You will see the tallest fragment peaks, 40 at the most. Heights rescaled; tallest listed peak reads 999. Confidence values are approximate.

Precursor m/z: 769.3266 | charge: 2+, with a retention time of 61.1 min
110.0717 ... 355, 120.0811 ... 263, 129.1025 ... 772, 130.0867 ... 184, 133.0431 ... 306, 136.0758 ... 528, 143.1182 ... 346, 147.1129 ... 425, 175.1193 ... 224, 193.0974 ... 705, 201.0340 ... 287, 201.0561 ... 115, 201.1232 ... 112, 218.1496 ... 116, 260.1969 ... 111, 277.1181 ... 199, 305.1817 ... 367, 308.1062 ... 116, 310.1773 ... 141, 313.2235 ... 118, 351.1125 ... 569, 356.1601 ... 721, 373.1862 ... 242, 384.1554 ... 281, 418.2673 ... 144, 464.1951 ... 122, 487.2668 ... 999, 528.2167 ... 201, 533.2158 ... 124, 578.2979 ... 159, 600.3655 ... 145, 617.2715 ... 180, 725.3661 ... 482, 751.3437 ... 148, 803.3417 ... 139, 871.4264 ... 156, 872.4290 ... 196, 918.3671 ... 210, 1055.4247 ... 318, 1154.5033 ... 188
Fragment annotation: 147.1129 y1 +K | 310.1773 y2 +Y | 617.2715 y4 +FC[+57.0215] | 803.3417 y6 +AD | 918.3671 y7 +D | 1055.4247 y8 +H | 528.2167 y8 2+ | 1154.5033 y9 +V | 384.1554 b2 +[+57.0215]-YY | 129.1025 y1-H2O | 130.0867 y1-NH3 | 193.0974 a1 | 356.1601 a2 | 308.1062 internal-FC[+57.0215] | 110.0717 Imm-H | 120.0811 Imm-F | 133.0431 Imm-C(cam) | 136.0758 Imm-Y
Call: [+57.0215]-YYVHDADFC[+57.0215]YK - more likely than not

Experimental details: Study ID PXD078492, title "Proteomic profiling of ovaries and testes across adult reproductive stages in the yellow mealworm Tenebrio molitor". Origin (species): Tenebrio molitor. Recorded for this sample: material: ovary; time: 1 days post-eclosion. The protease used was trypsin. Peptides were fragmented with HCD and the spectra were recorded on Q Exactive HF.